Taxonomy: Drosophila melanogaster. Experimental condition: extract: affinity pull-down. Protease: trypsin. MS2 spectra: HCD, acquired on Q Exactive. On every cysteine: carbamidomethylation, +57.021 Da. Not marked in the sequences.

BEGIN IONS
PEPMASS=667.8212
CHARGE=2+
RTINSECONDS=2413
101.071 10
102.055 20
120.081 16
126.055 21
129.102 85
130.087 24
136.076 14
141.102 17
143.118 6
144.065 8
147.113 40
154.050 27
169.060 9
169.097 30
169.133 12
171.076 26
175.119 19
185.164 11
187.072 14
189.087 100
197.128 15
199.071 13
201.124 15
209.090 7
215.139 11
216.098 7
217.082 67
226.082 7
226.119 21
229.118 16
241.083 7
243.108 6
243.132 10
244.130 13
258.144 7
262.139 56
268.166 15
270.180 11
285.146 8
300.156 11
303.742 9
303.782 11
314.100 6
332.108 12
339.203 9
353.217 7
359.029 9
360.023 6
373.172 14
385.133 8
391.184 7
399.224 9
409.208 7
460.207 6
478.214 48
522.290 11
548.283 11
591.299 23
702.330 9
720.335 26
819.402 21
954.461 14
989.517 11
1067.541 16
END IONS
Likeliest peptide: SEEGLVEISEDK, secure, 99%
Modified residues: none
Formula: C55H91N13O25
Calculated monoisotopic mass: 1333.6249 Da
Mass error: +2.2 ppm
Matched intensity: 63%
Cleavages seen: 9 of 11
From protein: La protein homolog (La, P40796)
Taxon: Drosophila melanogaster
Precursor neutral mass: 1333.628 Da
Order taken from the database: S1-E2, G4-L5
Peaks accounted for: 102.055 = E immonium; 129.102 = y1-H2O; 130.087 = y1-NH3; 147.113 = y1; 169.060 = EG-H2O internal; 187.072 = EG internal; 189.087 = a2; 199.071 = b2-H2O; 201.124 = IS internal; 215.139 = EI-CO internal; 217.082 = b2; 229.118 = VE internal; 243.132 = EI internal; 244.130 = y2-H2O; 262.139 = y2; 270.180 = GLV internal; 300.156 = EGL internal; 314.100 = SED-H2O internal; 332.108 = SED internal; 373.172 = y3-H2O; 385.133 = b4-H2O; 391.184 = y3; 399.224 = EGLV internal; 460.207 = y4-H2O; 478.214 = y4; 591.299 = y5; 702.330 = y6-H2O; 720.335 = y6; 819.402 = y7; 989.517 = y9